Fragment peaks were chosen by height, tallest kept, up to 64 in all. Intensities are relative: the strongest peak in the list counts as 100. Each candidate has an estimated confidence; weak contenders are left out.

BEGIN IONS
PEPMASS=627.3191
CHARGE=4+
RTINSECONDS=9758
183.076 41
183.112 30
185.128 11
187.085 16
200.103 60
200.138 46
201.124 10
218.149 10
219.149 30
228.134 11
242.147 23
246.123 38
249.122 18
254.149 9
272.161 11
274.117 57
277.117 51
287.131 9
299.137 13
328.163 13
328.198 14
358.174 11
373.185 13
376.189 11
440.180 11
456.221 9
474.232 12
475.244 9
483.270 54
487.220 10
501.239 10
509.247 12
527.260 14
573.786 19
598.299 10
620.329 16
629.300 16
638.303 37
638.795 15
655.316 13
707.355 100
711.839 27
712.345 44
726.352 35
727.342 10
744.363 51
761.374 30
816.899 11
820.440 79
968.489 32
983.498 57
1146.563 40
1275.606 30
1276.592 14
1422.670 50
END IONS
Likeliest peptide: AQSWVTAIQVFEYYISHHQAK
P(correct): 99%
Formula: C117H168N30O32 | Theoretical neutral mass: 2505.2441 Da | Explained intensity: 84% | Bond coverage: 13 of 20 | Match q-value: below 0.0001 | Source protein: Chitin synthase 3 (CHS3, P29465) | Observed mass: 2505.247 Da
Peak assignments: 707.355 = y6 | 820.440 = y7 | 200.103 = b2 | 983.498 = y8 | 274.117 = internal SW | 483.270 = y4 | 744.363 = b7 | 277.117 = internal FE | 1422.670 = y11 | 200.138 = y2-H2O | 712.345 = y11++ isotope | 183.076 = b2-NH3 | 1146.563 = y9 | 246.123 = internal SW-CO | 638.303 = y10++ | 726.352 = b7-H2O | 968.489 = b9-NH3 | 1275.606 = y10 | 761.374 = y12++ | 711.839 = y11++ | 242.147 = internal IQ | 573.786 = y9++ | 249.122 = internal FE-CO | 629.300 = y10-H2O++ | 620.329 = y5 | 328.198 = y3-H2O | 373.185 = internal SWV | 655.316 = b6-H2O | 474.232 = internal SWVT | 185.128 = internal AI | 440.180 = internal FEY | 816.899 = y13-NH3++ | 272.161 = internal VTA | 228.134 = internal QV | 201.124 = y2-NH3 | 727.342 = b7-NH3 | 218.149 = y2 | 287.131 = b3 | 254.149 = internal VTA-H2O

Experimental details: The sample originates from Saccharomyces cerevisiae. Conditions of this sample: material: whole cell lysate, affinity pulldown eluate; medium: YPD; time: mid-exponential phase. Protease used: trypsin. The spectra were recorded on Q Exactive.